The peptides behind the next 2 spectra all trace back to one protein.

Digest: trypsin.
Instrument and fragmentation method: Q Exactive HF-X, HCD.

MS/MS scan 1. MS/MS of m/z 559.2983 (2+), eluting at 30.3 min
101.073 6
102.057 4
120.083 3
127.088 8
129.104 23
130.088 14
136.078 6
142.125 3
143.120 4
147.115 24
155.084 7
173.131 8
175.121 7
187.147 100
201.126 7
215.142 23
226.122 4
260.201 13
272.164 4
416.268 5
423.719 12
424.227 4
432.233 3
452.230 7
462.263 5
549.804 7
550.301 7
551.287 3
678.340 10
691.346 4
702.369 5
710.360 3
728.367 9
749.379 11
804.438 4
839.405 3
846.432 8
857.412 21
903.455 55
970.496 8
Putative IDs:
  TIGPASESVEK - secure
Assignments:
ion	m/z
immonium E	102.057
int. GP-28	127.088
y1-18	129.104
y1-17	130.088
y1	147.115
int. GP	155.084
a2	187.147
b2	215.142
int. GPA	226.122
b3	272.164
y8^2	423.719
y9^2	452.230
y4	462.263
y6	678.340
y7	749.379
y8	846.432
y9	903.455

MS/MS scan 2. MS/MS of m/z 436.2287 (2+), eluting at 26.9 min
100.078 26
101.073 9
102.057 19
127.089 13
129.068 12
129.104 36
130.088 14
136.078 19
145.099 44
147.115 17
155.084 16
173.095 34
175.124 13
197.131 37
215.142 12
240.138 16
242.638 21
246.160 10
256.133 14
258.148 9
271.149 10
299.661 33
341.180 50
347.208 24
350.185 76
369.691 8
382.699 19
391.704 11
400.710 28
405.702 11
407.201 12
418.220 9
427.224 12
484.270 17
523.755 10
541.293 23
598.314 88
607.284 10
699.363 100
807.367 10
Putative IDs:
  ATTGGHTAR - secure
Assignments:
ion	m/z
a2	145.099
b2-18	155.084
b2	173.095
y1	175.124
y4^2	242.638
y2	246.160
b3-18	256.133
y5^2	271.149
y6^2	299.661
y7-18^2	341.180
y3	347.208
y7^2	350.185
y8-18^2	391.704
y8^2	400.710
parent-18^2	427.224
y4	484.270
y5	541.293
y6	598.314
y7	699.363

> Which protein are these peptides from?
Pyruvate kinase (pyk, A0A1D2LXA8, Brochothrix thermosphacta).

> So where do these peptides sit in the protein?
TIGPASESVEK (9-19), ATTGGHTAR (379-387).

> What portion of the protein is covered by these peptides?
Coverage by residue: 20 of 474 (4%).